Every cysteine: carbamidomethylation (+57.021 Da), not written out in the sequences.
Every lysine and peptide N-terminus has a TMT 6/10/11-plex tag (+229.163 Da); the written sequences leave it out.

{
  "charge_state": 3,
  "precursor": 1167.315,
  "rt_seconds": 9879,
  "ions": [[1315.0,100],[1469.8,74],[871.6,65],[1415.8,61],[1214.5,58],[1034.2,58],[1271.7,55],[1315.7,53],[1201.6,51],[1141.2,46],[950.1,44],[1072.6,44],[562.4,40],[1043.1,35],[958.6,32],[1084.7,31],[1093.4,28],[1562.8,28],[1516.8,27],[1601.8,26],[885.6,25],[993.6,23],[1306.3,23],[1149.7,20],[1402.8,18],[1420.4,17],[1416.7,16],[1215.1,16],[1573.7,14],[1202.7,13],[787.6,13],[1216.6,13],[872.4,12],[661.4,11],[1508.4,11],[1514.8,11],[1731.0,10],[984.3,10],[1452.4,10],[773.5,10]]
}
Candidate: KADVSEQVSNGPVESVTLENSPLVWK
Posterior probability: 99%
Chemical formula: C147[13C]12H258N35[15N]3O49
Matched intensity: 84%
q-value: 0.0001
Organism: Homo sapiens
Measured neutral mass: 3498.923 Da
Order not shown by the fragments: K1-D3, V4-Q7, V8-S9, P12-V13, T17-L18, P22-L23
What each peak is:
* 562.4 = y2
* 661.4 = y3
* 871.6 = y5
* 958.6 = y6
* 1072.6 = y7
* 1201.6 = y8
* 1415.8 = y10
* 1514.8 = y11
* 1601.8 = y12
* 1731.0 = y13
* 773.5 = b3
* 1216.6 = b7
* 1402.8 = b9
* 1516.8 = b10
* 1573.7 = b11
* 787.6 = b11 2+
* 885.6 = b13 2+
* 950.1 = b14 2+
* 993.6 = b15 2+
* 1043.1 = b16 2+
* 1214.5 = b19 2+
* 1420.4 = b23 2+
* 1469.8 = b24 2+
* 1562.8 = b25 2+
* 1034.2 = b16-H2O 2+
* 1141.2 = b18-H2O 2+
* 1093.4 = b17 2+ or y18 2+
* 1306.3 = b21-H2O 2+ or y22-NH3 2+
* 1315.0 = y22 2+ or b21 2+
* 872.4 = y5 isotope
* 1202.7 = y8 isotope
* 1416.7 = y10 isotope

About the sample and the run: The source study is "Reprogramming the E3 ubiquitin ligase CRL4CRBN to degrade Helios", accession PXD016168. The sample comes from Homo sapiens. Conditions of this sample: run type: fraction series; strain: Jurkat; material: cells; health: T-cell acute lymphoblastic leukemia cell line; time: 4 hours; tmt channels: vehicle (DMSO) x3, ALV1 1 µM, ALV2 1 µM; fraction: 3. Proteolysis: trypsin. Data were collected with CID fragmentation on Orbitrap Fusion Lumos. Low-resolution MS/MS; allow 0.5 m/z on fragment masses.